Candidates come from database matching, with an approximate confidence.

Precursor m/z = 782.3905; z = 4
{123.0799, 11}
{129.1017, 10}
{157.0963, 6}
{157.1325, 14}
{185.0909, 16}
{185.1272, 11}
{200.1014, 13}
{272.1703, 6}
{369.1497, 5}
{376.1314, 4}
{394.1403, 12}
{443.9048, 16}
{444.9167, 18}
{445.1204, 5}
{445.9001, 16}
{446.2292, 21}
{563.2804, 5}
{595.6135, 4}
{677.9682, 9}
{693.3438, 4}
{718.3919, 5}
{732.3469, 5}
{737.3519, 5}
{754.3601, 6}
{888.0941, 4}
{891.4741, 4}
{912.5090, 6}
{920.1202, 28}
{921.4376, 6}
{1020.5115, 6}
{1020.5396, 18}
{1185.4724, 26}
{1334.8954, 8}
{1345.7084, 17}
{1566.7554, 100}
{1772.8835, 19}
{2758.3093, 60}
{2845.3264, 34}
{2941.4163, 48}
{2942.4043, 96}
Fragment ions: 157.1325 -> a2 | 185.1272 -> b2 | 272.1703 -> y2 | 912.5090 -> y8 | 920.1202 -> y26 3+ | 1345.7084 -> y12 | 2758.3093 -> y26 | 2845.3264 -> y27 | 2942.4043 -> y28
Proposed peptides: {"LAPSPSEEPRQASGSSAEPHQAPLLSTEPR": "weak, 60%"}
Measured neutral mass: 3125.533 Da

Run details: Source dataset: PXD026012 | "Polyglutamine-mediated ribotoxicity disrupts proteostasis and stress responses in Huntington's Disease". Species listed for the study: Homo sapiens and Mus musculus. Digested with trypsin. Fragment peaks have been charge-reduced to 1+ wherever their charge could be determined.